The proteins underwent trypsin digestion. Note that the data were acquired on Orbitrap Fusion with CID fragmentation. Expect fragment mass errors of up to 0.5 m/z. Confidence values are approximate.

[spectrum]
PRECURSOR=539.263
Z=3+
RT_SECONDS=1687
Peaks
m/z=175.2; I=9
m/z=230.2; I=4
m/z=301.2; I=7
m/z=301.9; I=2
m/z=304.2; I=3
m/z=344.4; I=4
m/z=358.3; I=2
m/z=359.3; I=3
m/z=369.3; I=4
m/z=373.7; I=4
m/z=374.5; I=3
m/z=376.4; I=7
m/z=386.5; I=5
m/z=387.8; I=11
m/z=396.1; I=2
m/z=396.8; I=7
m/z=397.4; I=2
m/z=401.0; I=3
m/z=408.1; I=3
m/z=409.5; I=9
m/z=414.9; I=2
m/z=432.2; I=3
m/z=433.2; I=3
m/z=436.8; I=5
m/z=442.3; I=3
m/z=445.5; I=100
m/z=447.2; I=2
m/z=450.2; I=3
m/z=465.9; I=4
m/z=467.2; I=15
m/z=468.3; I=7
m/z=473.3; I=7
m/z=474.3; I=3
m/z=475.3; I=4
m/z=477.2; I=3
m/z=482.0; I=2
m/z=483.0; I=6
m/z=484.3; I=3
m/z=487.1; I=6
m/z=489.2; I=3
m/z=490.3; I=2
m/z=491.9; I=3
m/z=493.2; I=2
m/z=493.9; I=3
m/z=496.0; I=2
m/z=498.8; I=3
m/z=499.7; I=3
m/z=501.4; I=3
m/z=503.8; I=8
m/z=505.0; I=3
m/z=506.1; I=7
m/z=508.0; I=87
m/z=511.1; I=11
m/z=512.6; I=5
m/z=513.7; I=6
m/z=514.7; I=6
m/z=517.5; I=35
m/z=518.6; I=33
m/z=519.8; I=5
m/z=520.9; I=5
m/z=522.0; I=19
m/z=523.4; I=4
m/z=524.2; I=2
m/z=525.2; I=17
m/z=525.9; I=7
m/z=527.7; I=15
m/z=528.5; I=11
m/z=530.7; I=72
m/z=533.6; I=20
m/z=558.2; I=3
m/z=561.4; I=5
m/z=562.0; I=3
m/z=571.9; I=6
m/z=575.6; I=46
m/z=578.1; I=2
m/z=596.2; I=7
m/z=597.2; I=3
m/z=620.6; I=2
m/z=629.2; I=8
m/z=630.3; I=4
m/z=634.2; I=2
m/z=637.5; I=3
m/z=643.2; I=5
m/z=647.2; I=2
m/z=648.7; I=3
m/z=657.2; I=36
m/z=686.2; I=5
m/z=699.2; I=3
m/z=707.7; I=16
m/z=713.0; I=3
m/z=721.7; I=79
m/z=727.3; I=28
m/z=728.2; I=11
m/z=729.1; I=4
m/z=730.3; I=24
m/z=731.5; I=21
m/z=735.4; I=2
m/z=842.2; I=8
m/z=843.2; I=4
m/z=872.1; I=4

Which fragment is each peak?
m/z 445.5: b5++
m/z 721.7: b9++
m/z 575.6: b7++
m/z 657.2: b8++
m/z 727.3: y5
m/z 533.6: parent-H2O+++
m/z 467.2: y3
m/z 511.1: b6++
m/z 387.8: b4++
m/z 728.2: y5 isotope
m/z 175.2: y1
m/z 629.2: b3-NH3
m/z 596.2: y4
m/z 630.3: b3-NH3 isotope
m/z 304.2: y2
m/z 597.2: y4 isotope

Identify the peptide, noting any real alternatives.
{"(tmt)-RPYQDMEYER": "99%"}

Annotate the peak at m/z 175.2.
The ion at m/z 175.2 is y1, corresponding to the last residue (R), charge 1+.

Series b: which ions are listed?
b4, b5, b6, b7, b8 and b9.